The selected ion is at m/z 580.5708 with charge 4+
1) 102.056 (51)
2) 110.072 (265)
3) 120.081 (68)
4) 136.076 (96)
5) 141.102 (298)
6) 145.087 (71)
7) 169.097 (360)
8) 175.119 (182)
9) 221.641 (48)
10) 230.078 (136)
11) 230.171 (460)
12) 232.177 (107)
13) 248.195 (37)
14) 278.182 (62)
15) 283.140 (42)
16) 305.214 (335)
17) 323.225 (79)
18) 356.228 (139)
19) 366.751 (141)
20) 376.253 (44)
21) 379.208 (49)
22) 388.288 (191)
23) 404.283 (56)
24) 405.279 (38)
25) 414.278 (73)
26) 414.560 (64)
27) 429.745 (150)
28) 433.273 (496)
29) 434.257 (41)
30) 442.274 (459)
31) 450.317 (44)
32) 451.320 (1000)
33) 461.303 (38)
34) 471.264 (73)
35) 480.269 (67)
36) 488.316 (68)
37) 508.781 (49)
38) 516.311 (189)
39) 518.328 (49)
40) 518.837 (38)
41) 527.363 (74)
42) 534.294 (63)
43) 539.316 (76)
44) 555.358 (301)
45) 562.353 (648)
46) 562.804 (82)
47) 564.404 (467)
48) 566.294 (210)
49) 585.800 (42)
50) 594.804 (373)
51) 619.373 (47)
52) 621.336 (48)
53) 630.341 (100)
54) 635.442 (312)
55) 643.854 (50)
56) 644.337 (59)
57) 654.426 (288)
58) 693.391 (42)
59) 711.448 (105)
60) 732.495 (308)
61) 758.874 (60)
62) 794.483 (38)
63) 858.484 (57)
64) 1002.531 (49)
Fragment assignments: 110.072 -> immonium H; 141.102 -> internal-AP-CO; 169.097 -> internal-AP; 221.641 -> b1++; 230.078 -> internal-ND; 278.182 -> b2++; 305.214 -> whole tag; 356.228 -> b4++; 366.751 -> y4++; 414.278 -> a1; 429.745 -> b5++; 442.274 -> b1; 451.320 -> y1; 471.264 -> b6-H2O++; 480.269 -> b6++; 508.781 -> b7++; 527.363 -> a2; 555.358 -> b2; 564.404 -> y2; 566.294 -> b8++; 585.800 -> b9-H2O++; 594.804 -> b9++; 635.442 -> y3; 643.854 -> y10-NH3++; 644.337 -> b10++; 654.426 -> b3; 711.448 -> b4; 732.495 -> y4; 758.874 -> b12++; 794.483 -> b5-CH4SO; 858.484 -> b5
Candidate peptides: {"[+304.2071]-HIVGM[+15.9949]TGDGVNDAPALK[+304.2071]": "secure, 99%"}
PTMs: a TMTpro tag on the N-terminus, oxidation on M5 and a TMTpro tag on K17
Chemical formula: C88[13C]14H169N23[15N]4O31S
Calculated monoisotopic mass: 2318.2550 Da
Matched intensity: 63%
Backbone bonds with an ion: 15 of 16
Observed mass: 2318.254 Da
Order taken from the database: N11-D12

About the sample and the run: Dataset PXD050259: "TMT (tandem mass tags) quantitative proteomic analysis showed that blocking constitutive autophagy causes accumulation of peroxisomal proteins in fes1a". The sample comes from Arabidopsis thaliana. Conditions of this sample: material: seedlings; medium: MS solid medium. Protease used: trypsin. Acquisition details: instrument Q Exactive HF, fragmentation HCD.